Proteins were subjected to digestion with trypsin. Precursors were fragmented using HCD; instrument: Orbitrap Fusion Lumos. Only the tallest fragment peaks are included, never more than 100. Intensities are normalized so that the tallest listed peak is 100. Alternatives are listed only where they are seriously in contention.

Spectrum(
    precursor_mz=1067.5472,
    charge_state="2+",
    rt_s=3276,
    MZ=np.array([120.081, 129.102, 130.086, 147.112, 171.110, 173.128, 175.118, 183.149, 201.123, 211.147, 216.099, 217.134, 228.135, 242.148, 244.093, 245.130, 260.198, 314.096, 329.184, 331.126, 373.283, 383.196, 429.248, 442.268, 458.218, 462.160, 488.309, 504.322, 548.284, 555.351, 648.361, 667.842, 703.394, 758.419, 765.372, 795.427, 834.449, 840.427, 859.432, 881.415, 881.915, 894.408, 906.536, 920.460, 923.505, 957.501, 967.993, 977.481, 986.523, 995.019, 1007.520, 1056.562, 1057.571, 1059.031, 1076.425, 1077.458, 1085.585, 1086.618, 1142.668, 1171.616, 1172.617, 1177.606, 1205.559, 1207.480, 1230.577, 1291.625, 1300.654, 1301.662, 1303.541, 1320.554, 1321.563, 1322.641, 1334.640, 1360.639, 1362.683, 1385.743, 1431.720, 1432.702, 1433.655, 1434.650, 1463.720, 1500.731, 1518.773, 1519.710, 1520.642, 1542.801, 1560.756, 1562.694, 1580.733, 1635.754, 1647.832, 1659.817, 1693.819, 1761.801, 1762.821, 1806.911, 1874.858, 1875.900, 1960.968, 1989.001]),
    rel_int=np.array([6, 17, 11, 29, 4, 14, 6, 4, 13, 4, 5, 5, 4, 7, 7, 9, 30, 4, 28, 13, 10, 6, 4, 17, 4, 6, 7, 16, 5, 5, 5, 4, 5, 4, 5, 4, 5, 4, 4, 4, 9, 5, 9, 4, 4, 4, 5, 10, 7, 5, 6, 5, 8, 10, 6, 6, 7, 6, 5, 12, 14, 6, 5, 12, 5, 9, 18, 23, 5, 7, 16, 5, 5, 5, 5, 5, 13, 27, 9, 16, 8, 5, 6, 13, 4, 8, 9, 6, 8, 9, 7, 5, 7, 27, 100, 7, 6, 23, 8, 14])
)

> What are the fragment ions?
{"y1 +K": 147.112, "y2 +I": 260.198, "y3 +I": 373.283, "y4 +D": 488.309, "y6 +SQ": 703.394, "y7 +M": 834.449, "b2 +SL": 201.123, "b3 +Q": 329.184, "b4 +L": 442.268, "b5 +L": 555.351, "b10": 1171.616, "b11 +E": 1300.654, "b12 +M": 1431.720, "b15 +SQD": 1761.801, "b15²⁺": 881.415, "y1-H2O": 129.102, "y1-NH3": 130.086, "y13-NH3": 1562.694, "b13-H2O": 1500.731, "a2": 173.128, "prec-NH3²⁺": 1059.031, "SQD internal": 331.126, "b10 isotope": 1172.617, "b11 isotope": 1301.662}

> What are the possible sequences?
#1 SLQLLMDRVDEMSQDIIK [secure]

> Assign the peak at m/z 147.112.
m/z 147.112 = y1; the last residue (K), charge 1+.